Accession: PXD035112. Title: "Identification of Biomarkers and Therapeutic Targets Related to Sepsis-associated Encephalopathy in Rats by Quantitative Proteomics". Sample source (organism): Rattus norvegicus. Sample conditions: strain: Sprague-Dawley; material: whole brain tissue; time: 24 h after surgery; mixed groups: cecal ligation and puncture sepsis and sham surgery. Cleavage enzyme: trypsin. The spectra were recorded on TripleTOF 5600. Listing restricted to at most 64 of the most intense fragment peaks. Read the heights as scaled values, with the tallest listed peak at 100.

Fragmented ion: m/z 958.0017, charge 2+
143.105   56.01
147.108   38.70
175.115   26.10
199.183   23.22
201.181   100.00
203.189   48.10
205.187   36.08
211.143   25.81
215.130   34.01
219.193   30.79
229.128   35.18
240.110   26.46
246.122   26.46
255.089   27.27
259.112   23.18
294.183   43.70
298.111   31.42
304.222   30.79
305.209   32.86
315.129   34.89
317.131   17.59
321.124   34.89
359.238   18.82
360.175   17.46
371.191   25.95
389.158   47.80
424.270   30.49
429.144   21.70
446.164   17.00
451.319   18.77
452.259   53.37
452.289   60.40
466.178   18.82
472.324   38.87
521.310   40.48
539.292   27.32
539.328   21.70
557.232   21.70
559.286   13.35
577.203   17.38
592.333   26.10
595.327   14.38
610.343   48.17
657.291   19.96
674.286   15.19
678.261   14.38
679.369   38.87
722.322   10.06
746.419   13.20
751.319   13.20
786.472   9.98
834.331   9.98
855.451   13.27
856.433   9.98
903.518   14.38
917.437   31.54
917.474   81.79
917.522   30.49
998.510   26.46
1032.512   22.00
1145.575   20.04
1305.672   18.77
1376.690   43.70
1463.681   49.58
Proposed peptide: [iTRAQ8plex]-FSAC[Carbamidomethyl]IDMGQELLAR, probability 99%
PTMs: an iTRAQ 8-plex tag on the N-terminus and carbamidomethylation on C4; Formula: C75[13C]7H135N22[15N]O25S2; Monoisotopic mass: 1913.9646 Da; Protein match: Spectrin beta chain, non-erythrocytic 2 (Sptbn2, Q9QWN8); Location: 1963-1976; Taxon: Rattus norvegicus; Measured neutral mass: 1913.989 Da; Stretches of unproven order: C4-I5, M7-E10, L12-R14
Ions assigned: y2-17 (229.128); internal GQE (315.129); y3 (359.238); internal QEL (371.191); b1 (452.289); y4 (472.324); b2-18 (521.310); b3-18 (592.333); b3 (610.343); y8 (917.474); b6 (998.510); y9 (1032.512); y12 (1376.690); y13 (1463.681)